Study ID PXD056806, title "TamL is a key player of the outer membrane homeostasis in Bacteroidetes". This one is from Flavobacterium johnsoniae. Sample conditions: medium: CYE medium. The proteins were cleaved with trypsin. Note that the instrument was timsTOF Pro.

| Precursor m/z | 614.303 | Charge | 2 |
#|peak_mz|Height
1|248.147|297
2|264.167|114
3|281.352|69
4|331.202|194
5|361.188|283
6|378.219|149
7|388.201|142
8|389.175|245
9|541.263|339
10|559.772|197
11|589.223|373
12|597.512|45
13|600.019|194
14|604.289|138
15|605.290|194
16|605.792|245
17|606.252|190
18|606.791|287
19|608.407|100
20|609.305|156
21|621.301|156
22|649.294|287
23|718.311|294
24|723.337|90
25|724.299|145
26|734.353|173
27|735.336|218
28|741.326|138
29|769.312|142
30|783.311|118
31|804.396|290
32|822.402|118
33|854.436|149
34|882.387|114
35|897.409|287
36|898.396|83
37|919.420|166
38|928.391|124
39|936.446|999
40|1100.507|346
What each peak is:
ion	m/z
y3	331.20
y6	723.34
y7	822.40
y8	936.45
b6	734.35
b7	897.41
b9^2	541.26
y7-H2O	804.40
y8-NH3	919.42
b3-H2O	388.20
a2	264.17
a3	378.22
precursor-NH3^2	605.79
Candidates:
- KYNVDNYPSK, 99%
Modifications: none
Chemical formula: C55H82N14O18
Calculated monoisotopic mass: 1226.5932 Da
Bond coverage: 6 of 9
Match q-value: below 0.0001
Order not fixed by the main ion series: K1-Y2, D5-N6, P8-S9